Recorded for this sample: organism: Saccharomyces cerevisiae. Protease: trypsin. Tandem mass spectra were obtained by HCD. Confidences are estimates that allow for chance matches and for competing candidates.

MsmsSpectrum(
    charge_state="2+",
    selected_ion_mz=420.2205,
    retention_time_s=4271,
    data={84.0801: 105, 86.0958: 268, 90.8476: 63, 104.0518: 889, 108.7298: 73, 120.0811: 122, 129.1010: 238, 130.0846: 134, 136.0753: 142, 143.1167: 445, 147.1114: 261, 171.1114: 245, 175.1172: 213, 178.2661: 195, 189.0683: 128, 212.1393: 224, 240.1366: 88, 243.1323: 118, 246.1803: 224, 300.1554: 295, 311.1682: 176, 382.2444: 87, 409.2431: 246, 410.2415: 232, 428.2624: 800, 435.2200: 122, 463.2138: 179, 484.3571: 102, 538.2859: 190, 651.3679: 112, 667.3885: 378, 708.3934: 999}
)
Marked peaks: 147.11 y1 +K, 246.18 y2 +V, 409.24 y3 +Y, 538.29 y4 +E, 651.37 y5 +L, 708.39 y6 +G, 189.07 b2 +MG, 129.10 y1-18, 130.08 y1-17, 143.12 int GL-28, 171.11 int GL, 243.13 int LE, 300.16 int GLE, 463.21 int GLEY, 84.08 imm(K-17), 86.10 imm(L/I), 104.05 imm(M), 136.08 imm(Y)
Interpretation: MGLEYVK (very high)
Modifications: none
Precursor error: +0.7 ppm
Bonds covered: 6 of 6
Observed mass: 838.426 Da